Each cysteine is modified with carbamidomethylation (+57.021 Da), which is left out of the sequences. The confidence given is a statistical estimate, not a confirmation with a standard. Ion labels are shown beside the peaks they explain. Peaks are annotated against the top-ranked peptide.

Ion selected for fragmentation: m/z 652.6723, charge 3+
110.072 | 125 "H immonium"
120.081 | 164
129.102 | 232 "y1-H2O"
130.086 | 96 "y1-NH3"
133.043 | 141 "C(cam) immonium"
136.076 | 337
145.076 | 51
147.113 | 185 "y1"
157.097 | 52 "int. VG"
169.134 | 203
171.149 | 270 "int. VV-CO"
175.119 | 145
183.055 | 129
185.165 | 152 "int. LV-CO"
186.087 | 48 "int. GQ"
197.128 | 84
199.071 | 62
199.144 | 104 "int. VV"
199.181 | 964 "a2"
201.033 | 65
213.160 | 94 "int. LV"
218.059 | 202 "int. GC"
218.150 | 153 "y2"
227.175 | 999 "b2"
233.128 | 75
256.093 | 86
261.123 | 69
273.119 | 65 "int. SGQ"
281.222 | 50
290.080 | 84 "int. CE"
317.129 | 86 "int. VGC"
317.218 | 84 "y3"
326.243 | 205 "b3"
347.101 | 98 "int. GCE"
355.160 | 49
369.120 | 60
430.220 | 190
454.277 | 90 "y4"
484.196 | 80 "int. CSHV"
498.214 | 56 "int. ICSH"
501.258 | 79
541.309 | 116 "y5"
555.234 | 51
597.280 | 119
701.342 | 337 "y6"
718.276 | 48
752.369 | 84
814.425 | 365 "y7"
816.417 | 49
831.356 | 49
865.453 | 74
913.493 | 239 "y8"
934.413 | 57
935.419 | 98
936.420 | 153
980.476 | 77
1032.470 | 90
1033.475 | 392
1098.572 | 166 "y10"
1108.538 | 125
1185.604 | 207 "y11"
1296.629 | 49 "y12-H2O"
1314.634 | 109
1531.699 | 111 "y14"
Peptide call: LLVVGCESGQVICSHVAK (99%)
PTMs: only the fixed ones
Monoisotopic mass: 1954.9969 Da
Mass error: -0.9 ppm
Intensity explained: 64%
Bond coverage: 13 of 17
Order not shown by the fragments: G5-E7, G9-Q10

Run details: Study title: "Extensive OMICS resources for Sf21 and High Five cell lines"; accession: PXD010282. The study's record names Spodoptera frugiperda and Trichoplusia ni. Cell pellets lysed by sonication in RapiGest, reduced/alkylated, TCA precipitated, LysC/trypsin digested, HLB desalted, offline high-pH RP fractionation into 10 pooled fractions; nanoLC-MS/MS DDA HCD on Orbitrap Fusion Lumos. For digestion, trypsin was used. Multiply charged fragments may be listed at their singly charged m/z, since the data were charge-deconvoluted.